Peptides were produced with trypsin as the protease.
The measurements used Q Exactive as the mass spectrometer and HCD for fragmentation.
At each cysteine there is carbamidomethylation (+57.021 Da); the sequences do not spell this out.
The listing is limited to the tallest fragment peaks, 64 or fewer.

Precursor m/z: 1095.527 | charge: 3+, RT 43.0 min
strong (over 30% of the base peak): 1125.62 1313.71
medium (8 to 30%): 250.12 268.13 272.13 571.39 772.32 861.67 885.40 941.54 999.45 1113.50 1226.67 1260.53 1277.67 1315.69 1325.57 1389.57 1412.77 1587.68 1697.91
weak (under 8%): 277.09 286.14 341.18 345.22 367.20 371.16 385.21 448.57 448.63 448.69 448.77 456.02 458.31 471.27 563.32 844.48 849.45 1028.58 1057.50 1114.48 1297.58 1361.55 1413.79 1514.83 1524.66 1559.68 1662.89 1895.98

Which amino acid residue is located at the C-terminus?
Arginine (R).

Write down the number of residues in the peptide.
Residues: 32.

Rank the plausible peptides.
RDPSSNDINGGM[Oxidation]EPTPSTVSTPSPSADLLGLR, 99%

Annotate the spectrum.
268.13: int(TPS-H2O), 272.13: b2, 277.09: int(M[Oxidation]E), 286.14: int(TPS), 345.22: y3, 371.16: int(PSAD), 385.21: int(PSTV), 458.31: y4, 471.27: y9^2, 563.32: y11^2, 571.39: y5, 772.32: b7, 844.48: y8, 849.45: y17^2, 885.40: b8, 941.54: y9, 999.45: b9, 1028.58: y10, 1113.50: b11, 1125.62: y11, 1226.67: y12, 1260.53: b12, 1313.71: y13, 1325.57: b13-CH4SO, 1389.57: b13, 1412.77: y14, 1559.68: a15, 1587.68: b15, 1697.91: y17